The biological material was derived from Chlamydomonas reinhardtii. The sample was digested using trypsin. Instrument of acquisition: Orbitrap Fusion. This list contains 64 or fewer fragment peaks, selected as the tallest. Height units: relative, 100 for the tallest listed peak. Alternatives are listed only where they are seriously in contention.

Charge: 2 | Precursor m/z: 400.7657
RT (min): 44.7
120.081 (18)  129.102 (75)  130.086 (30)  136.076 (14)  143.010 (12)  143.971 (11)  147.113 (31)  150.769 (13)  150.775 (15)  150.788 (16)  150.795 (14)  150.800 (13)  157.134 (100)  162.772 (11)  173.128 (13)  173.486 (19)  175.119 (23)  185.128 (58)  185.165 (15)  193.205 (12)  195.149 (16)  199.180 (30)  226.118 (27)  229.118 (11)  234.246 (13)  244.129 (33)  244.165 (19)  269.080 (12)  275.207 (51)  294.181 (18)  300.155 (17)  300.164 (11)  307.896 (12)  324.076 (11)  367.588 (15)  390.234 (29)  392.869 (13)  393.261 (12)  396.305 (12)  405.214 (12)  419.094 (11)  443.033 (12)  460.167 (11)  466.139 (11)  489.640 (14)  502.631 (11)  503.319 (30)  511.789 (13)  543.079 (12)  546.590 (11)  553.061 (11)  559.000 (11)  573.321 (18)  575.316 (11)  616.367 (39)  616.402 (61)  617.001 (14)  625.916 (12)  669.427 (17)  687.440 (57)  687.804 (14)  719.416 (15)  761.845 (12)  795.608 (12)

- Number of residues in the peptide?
  A total of 7 residues.

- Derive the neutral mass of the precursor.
  Mass (neutral) 799.517 Da, computed as (m/z − 1.00728) × 2.

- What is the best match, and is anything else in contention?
  * LALLDKK (very strong)

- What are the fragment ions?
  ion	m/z
y1	147.11
y2	275.21
y3	390.23
y4	503.32
y5	616.40
y6	687.44
b2	185.13
y1-H2O	129.10
y1-NH3	130.09
y6-H2O	669.43
a2	157.13

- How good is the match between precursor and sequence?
  The m/z calculates to 400.7656, so the error is +0.1 ppm.